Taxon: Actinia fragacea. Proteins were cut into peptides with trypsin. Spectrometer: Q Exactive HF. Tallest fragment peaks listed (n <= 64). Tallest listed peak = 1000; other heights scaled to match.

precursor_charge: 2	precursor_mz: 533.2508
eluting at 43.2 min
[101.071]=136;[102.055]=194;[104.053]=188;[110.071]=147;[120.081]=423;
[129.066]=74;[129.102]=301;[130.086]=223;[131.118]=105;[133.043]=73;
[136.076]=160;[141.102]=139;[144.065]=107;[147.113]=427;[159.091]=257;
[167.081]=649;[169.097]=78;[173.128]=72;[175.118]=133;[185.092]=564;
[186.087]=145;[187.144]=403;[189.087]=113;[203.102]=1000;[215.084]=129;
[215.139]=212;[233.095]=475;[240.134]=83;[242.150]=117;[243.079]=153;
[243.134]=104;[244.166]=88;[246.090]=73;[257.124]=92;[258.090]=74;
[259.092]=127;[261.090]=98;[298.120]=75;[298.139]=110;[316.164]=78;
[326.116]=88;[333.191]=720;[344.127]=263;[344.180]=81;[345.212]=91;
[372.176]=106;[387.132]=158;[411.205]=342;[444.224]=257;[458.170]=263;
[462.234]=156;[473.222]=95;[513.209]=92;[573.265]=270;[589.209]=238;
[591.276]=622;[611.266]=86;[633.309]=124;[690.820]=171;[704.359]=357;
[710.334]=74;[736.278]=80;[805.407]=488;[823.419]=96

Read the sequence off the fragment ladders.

The precursor has m/z 533.2508 and charge 2+, which gives a neutral mass of 1064.487 Da.

Reading the y ions from the C-terminus, with water plus a proton (19.018) as the start:
y1 147.113: +128.095 = K
y2 333.191: +186.078 = W
y3 462.234: +129.043 = E
y4 591.276: +129.042 = E
y5 704.359: +113.083 = L/I
y6 805.407: +101.048 = T
Subtracting the last y ion from MH+: 260.09 = possibly E + M (order not shown)

Sequence with mass gaps: [260.09]TLEEWK. Any L could be I.

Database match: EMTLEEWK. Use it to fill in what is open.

260.09 Da is EM, whose residues add up to 260.083.
Peptide mass: 1064.485 Da (calculated).

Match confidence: 99%
Labelled peaks:
a1+: 102.055
Imm-M: 104.053
y1-H2O+: 129.102
y1-NH3+: 130.086
y1+: 147.113
Imm-W: 159.091
a2+: 233.095
b2-H2O+: 243.079
b2+: 261.090
y2-NH3+: 316.164
y2+: 333.191
b3-H2O+: 344.127
internal TLE: 344.180
internal LEE: 372.176
y3-H2O+: 444.224
y3+: 462.234
internal TLEE: 473.222
y4-H2O+: 573.265
y4+: 591.276
y5+: 704.359
y6+: 805.407